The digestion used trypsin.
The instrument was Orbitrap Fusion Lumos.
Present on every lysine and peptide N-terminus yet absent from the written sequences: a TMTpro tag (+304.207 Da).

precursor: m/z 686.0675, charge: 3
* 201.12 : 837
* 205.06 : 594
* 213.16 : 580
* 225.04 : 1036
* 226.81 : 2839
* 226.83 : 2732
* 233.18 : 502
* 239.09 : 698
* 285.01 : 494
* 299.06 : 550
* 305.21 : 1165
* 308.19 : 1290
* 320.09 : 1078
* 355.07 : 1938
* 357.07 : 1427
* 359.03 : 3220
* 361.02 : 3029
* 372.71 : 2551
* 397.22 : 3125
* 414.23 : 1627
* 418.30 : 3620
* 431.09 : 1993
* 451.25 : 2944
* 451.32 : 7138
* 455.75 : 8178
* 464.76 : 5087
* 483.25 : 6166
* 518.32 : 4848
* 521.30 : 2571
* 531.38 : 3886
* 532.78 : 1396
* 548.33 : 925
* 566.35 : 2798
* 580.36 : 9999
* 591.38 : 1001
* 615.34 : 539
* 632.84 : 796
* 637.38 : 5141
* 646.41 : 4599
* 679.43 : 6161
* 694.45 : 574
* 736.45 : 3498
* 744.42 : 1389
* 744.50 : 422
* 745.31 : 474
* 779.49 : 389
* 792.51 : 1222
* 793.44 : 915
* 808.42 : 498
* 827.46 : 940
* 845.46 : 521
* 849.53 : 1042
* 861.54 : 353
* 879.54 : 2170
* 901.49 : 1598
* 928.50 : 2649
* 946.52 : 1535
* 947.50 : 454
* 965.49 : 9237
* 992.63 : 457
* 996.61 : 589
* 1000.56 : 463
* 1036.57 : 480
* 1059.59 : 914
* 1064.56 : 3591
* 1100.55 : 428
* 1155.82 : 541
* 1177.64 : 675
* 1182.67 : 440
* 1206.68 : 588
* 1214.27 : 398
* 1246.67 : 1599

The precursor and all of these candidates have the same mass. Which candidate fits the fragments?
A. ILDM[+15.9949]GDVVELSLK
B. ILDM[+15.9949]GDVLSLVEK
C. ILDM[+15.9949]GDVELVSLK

Answer: B
Matches (b and y ions) = 8 for A, 13 for B and 8 for C.

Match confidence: very high, 99%
Ion assignments:
451.32 y_1
580.36 y_2
679.43 y_3
792.51 y_4
879.54 y_5
992.63 y_6
418.30 b_1
531.38 b_2
646.41 b_3
793.44 b_4
965.49 b_6
1064.56 b_7
1177.64 b_8
861.54 y_5-H2O
901.49 b_6-CH4SO
1000.56 b_7-CH4SO
1246.67 b_9-H2O
1036.57 a_7
320.09 internal DM[+15.9949]G
305.21 whole tag